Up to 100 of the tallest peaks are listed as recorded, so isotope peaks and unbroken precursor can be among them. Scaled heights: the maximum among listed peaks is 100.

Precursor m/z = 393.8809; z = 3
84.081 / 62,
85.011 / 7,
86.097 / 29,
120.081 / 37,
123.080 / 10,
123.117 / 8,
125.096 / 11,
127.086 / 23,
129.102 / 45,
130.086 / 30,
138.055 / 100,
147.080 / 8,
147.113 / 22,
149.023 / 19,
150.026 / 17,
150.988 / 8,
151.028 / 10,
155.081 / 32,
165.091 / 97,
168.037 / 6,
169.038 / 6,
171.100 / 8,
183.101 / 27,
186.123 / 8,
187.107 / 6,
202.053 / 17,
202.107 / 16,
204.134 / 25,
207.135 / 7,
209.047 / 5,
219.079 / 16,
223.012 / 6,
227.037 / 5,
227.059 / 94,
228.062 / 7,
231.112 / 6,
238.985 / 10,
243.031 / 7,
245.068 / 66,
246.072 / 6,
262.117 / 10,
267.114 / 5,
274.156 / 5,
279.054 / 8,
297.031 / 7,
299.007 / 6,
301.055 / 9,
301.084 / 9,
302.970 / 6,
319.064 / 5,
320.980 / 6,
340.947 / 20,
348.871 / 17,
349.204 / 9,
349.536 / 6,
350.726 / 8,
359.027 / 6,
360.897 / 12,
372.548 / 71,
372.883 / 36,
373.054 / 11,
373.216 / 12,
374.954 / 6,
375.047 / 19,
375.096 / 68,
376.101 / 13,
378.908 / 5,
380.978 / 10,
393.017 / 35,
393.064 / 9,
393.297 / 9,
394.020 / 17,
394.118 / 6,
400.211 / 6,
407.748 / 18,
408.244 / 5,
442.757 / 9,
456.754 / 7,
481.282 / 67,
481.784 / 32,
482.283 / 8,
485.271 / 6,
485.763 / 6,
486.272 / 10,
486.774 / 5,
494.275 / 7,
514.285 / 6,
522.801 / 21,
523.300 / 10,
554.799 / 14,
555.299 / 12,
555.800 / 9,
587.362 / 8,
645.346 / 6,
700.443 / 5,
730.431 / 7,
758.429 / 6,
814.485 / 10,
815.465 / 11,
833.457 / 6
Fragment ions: 84.08 (K-NH3 immonium); 86.10 (L/I immonium); 120.08 (F immonium); 129.10 (y1-H2O); 130.09 (y1-NH3); 147.11 (y1); 155.08 (b2-CH4SO); 186.12 (y2-H2O); 187.11 (y2-NH3); 204.13 (y2); 219.08 (b2); 350.73 (y6 2+); 372.55 (precursor-CH4SO 3+); 372.88 (precursor-CH4SO 3+ isotope); 373.22 (precursor-CH4SO 3+ 2nd isotope); 407.75 (y7 2+); 481.28 (y8 2+); 481.78 (y8 2+ isotope); 482.28 (y8 2+ 2nd isotope); 522.80 (y9-CH4SO 2+); 523.30 (y9-CH4SO 2+ isotope); 554.80 (y9 2+); 555.30 (y9 2+ isotope); 555.80 (y9 2+ 2nd isotope); 587.36 (y5); 700.44 (y6); 814.49 (y7)
Interpretation: AM(ox)FNIRNIGK (confidence 99%)
Mods: oxidation on M2
Calculated monoisotopic mass: 1178.6230 Da
Cleavages seen: 7 of 9
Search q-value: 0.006
Protein match: Small ribosomal subunit protein eS1 (RPS3A, P61247)
Residues: 37-46
Observed mass: 1178.621 Da
Residues the ladder does not order: R6-I8

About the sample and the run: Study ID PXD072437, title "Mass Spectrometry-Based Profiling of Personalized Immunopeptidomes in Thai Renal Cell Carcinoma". Sample source (organism): Homo sapiens. Sample details: material: kidney tumour tissue; clinical group: renal cell carcinoma; extract: HLA class I immunopeptides (W6/32 immunoprecipitation); fraction: 4. Protease: none. Analysis was carried out on Q Exactive HF.